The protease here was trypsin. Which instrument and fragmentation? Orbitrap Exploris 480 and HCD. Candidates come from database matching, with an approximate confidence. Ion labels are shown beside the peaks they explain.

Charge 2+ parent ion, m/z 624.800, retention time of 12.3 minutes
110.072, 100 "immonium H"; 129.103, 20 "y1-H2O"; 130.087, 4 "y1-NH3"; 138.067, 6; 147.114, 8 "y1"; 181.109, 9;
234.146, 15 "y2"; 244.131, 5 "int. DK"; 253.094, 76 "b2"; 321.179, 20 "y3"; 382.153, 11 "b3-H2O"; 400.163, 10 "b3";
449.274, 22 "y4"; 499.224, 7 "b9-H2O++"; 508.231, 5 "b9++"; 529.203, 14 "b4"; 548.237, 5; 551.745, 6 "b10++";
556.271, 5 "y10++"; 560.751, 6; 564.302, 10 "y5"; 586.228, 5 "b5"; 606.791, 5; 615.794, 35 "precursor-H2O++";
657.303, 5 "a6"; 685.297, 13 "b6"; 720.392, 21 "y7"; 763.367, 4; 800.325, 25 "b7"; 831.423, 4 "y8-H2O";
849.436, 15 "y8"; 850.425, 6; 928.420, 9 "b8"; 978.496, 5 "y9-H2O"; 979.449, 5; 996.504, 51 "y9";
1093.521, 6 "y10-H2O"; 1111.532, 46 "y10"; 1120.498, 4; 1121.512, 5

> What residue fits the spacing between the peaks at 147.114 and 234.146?
The gap equals 87.032 and corresponds to serine (S), which has a residue mass of 87.032.

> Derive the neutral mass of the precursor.
M = (m/z − 1.00728) × 2 = 1247.585 Da.

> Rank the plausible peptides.
HDFEGVDKSSK (99%)

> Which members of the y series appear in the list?
y1, y2, y3, y4, y5, y7, y8, y9 and y10.

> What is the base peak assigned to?
The identity of the m/z 110.072 peak is immonium H: the immonium ion of histidine.

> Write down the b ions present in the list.
b2, b3, b4, b5, b6, b7, b8, b9 and b10.

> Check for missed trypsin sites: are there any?
The peptide has 1, after K8.